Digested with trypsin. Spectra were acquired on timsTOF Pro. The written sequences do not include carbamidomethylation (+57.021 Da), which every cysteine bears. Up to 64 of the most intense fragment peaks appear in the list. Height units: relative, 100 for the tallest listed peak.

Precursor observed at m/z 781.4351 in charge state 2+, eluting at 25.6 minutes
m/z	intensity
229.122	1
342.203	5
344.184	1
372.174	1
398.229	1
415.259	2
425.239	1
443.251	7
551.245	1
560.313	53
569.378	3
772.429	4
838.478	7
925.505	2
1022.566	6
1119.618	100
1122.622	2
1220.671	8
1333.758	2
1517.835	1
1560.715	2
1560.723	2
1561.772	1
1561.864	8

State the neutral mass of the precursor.
1560.856 Da. Working: subtract the proton mass 1.00728 from the m/z, then multiply by 2.

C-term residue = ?
R, arginine.

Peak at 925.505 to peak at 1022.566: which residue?
Gap: 97.061 | Match: proline (P) | Residue mass: 97.053

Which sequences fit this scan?
VELTPPSPGDIPAIR
Reliability: 99%
Other candidates: nothing close

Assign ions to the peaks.
342.20: b3, 344.18: internal ELT, 415.26: a4, 425.24: b4-H2O, 443.25: b4, 551.25: internal PPSPGD, 560.31: y11^2, 569.38: y5, 772.43: p-H2O^2, 838.48: y8, 925.51: y9, 1022.57: y10, 1119.62: y11, 1220.67: y12, 1333.76: y13, 1561.86: p